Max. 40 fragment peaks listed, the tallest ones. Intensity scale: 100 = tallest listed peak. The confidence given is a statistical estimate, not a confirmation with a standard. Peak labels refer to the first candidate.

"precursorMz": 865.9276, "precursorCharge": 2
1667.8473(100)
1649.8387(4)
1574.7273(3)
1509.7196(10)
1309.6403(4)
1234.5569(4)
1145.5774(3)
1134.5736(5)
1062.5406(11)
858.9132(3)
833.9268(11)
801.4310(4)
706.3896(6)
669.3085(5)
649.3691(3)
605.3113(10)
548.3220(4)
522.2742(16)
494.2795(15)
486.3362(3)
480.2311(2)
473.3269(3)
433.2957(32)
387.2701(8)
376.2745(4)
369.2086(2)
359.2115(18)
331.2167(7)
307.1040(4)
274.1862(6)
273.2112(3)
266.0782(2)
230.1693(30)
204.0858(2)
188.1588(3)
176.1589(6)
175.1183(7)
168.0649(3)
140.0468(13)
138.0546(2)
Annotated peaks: y1+ +K[TMT6plex] (376.27); y2+ +G (433.30); y3+ +D (548.32); y4+ +T (649.37); y5+ +G (706.39); y8+ +PVC[Carbamidomethyl] (1062.54); b1+ +[TMT6plex]-E (359.21); b2+ +Y (522.27); b3+ +M[Oxidation] (669.31); y9-CH4SO+ (1145.58); b3-CH4SO+ (605.31); b5-CH4SO+ (801.43); b9-CH4SO+ (1234.56); a1+ (331.22); a2+ (494.28); p-CH4SO++ (833.93); whole tag (230.17)
Possible identities: {"[TMT6plex]-EYM[Oxidation]PVC[Carbamidomethyl]GTDGK[TMT6plex]": "99%"}
Mods: a TMT 6/10/11-plex tag on the N-terminus, oxidation on M3, carbamidomethylation on C6 and a TMT 6/10/11-plex tag on K11; Molecular formula: C68[13C]8H121N15[15N]2O24S2; Calculated mass: 1729.8421 Da; Error: -0.8 ppm; Bonds covered: 8 of 10; Taxon: Nematostella vectensis; Observed mass: 1729.841 Da; Peptide ends: one end was not made by the enzyme; Order taken from the database: P4-C6

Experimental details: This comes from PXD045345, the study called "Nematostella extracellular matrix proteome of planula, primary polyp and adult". Sample source (organism): Nematostella vectensis. Mesoglea decellularized with N-lauryl-sarcosinate and water washes; proteins solubilized in 1 M DTT at 90 °C, TCA precipitated, SP3 trypsin digestion, TMT10plex labelling pooled as TMT9plex, offline high pH RP fractionation, LC-MS/MS on Q Exactive. Sample conditions: material: decellularized mesoglea (extracellular matrix). The protein sample was treated with trypsin for digestion. The mass spectrometer used for acquisition was Q Exactive.